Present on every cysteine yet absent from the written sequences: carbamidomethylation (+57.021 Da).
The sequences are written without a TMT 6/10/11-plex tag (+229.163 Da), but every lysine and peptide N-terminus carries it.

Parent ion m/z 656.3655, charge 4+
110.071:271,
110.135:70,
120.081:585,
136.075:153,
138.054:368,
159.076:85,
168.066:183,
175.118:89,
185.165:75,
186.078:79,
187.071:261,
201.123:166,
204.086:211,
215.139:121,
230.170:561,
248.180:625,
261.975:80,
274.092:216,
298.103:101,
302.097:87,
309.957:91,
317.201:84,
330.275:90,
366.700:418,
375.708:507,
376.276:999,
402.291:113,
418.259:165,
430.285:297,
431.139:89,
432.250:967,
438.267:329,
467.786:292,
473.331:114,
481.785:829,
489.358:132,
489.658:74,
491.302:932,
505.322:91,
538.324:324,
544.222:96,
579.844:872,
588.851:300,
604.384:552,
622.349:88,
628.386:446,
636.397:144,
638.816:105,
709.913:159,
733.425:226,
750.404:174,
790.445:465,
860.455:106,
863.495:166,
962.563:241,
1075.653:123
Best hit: AHPSQLVLTLEGEDLGELDK
Match confidence: very high, 99%
Elemental formula: C110[13C]8H194N26[15N]2O38 | Monoisotopic mass: 2621.4318 Da | Precursor mass error: +0.4 ppm | Backbone bonds with an ion: 14 of 19 | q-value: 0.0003 | Protein: Calsyntenin-1 (CLSTN1, O94985) | Protein positions: 581-600 | Protein's organism: Homo sapiens | Observed mass: 2621.433 Da
Fragment matches: y1 +K at 376.276; y2 +D at 491.302; y3 +L at 604.384; y4 +E at 733.425; y5 +G at 790.445; b2 +AH at 438.267; b4 +PS at 622.349; b5 +Q at 750.404; b5++ at 375.708; b6 +L at 863.495; b6++ at 432.250; b7 +V at 962.563; b7++ at 481.785; b8 +L at 1075.653; b8++ at 538.324; b9++ +T at 588.851; b11++ +LE at 709.913; b14++ +GED at 860.455; b5-H2O++ at 366.700; b9-H2O++ at 579.844; int. EG-CO at 159.076; int. EG at 187.071; int. LT at 215.139; int. GED at 302.097; int. EGED at 431.139; H immonium at 110.071; intact tag at 230.170

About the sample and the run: The sample was prepared from Homo sapiens. Sample details: material: vitreous humor. Proteins were subjected to digestion with trypsin. Instrument: Orbitrap Exploris 480 (fragmentation by HCD).